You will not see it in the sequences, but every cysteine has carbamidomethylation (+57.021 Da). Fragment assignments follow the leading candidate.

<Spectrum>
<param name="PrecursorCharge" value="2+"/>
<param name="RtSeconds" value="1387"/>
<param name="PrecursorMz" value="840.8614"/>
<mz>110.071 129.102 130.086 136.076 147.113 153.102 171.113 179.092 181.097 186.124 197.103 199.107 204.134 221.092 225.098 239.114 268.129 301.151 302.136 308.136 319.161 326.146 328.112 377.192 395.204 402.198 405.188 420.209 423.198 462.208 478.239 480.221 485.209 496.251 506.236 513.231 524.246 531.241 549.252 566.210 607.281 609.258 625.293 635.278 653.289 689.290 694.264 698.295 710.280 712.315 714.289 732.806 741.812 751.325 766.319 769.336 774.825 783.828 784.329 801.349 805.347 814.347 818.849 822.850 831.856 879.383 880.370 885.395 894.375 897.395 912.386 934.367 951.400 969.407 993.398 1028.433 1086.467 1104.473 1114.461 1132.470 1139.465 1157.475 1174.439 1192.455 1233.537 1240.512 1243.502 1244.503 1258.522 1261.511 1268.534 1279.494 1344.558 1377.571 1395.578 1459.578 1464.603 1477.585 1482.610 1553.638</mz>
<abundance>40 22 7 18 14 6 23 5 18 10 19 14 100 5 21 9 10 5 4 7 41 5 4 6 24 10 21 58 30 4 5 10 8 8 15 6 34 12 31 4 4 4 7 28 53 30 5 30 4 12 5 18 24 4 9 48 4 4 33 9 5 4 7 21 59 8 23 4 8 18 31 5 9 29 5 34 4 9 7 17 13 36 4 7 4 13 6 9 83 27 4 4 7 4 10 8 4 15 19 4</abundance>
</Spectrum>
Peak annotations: {"147.113": "y1 +K", "204.134": "y2 +G", "319.161": "y3 +D", "420.209": "y4 +T", "549.252": "y5 +E", "712.315": "y6 +Y", "769.336": "y7 +G", "897.395": "y8 +Q", "1028.433": "y9 +M", "1157.475": "y10 +E", "1258.522": "y11 +T", "1395.578": "y12 +H", "698.295": "y12²⁺", "1482.610": "y13 +S", "741.812": "y13²⁺", "199.107": "b2 +(+26)-AT", "423.198": "b4 +SH", "524.246": "b5 +T", "653.289": "b6 +E", "784.329": "b7 +M", "912.386": "b8 +Q", "969.407": "b9 +G", "485.209": "b9²⁺", "1132.470": "b10 +Y", "1261.511": "b11 +E", "1477.585": "b13 +TD", "129.102": "y1-H2O", "130.086": "y1-NH3", "186.124": "y2-H2O", "301.151": "y3-H2O", "302.136": "y3-NH3", "402.198": "y4-H2O", "531.241": "y5-H2O", "751.325": "y7-H2O", "879.383": "y8-H2O", "880.370": "y8-NH3", "1139.465": "y10-H2O", "1240.512": "y11-H2O", "1377.571": "y12-H2O", "689.290": "y12-H2O²⁺", "1464.603": "y13-H2O", "732.806": "y13-H2O²⁺", "783.828": "y14-NH3²⁺", "181.097": "b2-H2O", "268.129": "b3-H2O", "405.188": "b4-H2O", "506.236": "b5-H2O", "635.278": "b6-H2O", "766.319": "b7-H2O", "894.375": "b8-H2O", "951.400": "b9-H2O", "1114.461": "b10-H2O", "1243.502": "b11-H2O", "1344.558": "b12-H2O", "1459.578": "b13-H2O", "171.113": "a2", "395.204": "a4", "496.251": "a5", "625.293": "a6", "1104.473": "a10", "831.856": "prec-H2O²⁺", "197.103": "int SH-CO", "221.092": "int GY", "225.098": "int SH", "239.114": "int HT", "308.136": "int TSH-H2O", "326.146": "int TSH", "110.071": "immonium H", "136.076": "immonium Y", "1244.503": "b11-H2O+i"}
Proposed peptides:
1. (+26)-ATSHTEMQGYETDGK | toss-up, 55%
Neutral mass: 1679.708 Da

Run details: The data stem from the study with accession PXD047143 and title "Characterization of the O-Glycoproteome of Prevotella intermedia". Origin (species): Prevotella intermedia ATCC 25611 = DSM 20706. Conditions of this sample: strain: ATCC 25611. Proteolysis was carried out with trypsin. Instrument used: Orbitrap Fusion Lumos.